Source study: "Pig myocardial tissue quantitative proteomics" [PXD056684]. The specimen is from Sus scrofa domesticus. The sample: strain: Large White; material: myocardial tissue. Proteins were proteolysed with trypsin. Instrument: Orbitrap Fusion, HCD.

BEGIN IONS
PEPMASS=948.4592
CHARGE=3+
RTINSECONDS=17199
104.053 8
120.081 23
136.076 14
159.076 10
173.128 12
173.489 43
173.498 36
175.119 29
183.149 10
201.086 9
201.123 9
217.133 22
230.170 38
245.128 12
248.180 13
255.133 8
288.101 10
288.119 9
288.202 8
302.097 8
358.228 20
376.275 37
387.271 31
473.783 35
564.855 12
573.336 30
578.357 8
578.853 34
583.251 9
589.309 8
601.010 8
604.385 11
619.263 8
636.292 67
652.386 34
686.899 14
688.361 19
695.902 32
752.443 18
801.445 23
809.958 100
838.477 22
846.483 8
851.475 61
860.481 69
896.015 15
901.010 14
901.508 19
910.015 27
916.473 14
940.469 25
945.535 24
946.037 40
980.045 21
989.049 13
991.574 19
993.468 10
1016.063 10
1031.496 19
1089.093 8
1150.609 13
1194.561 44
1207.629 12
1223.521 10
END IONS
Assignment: [+229.1629]-QPPWSDPLGPFAVGGEDLDPFGC[+57.0215]R [high]
Mods: a TMT 6/10/11-plex tag on the N-terminus and carbamidomethylation on C23; Theoretical neutral mass: 2842.3588 Da; Precursor mass error: -1.0 ppm; Matched intensity: 17%; Bonds covered: 7 of 23; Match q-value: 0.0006; Observed mass: 2842.356 Da; Order not fixed by the main ion series: P2-D6, P7-L8, P10-G14, G15-D19, P20-C23
Explained peaks: 175.119 -> y1, 636.292 -> y5, 583.251 -> y10 2+, 358.228 -> b1, 940.469 -> b6, 1150.609 -> b8, 1207.629 -> b9, 619.263 -> y5-NH3, 120.081 -> immonium F, 230.170 -> cleaved tag
Probable co-eluting peptide: [+229.1629]-TEEK[+229.1629]PIFSLDTVASAESMSIYDDIDADVLR (4+), giving 288.202 -> y2, 387.271 -> y3, 573.336 -> y5, 688.361 -> y6, 801.445 -> y7, 916.473 -> y8, 1031.496 -> y9, 1194.561 -> y10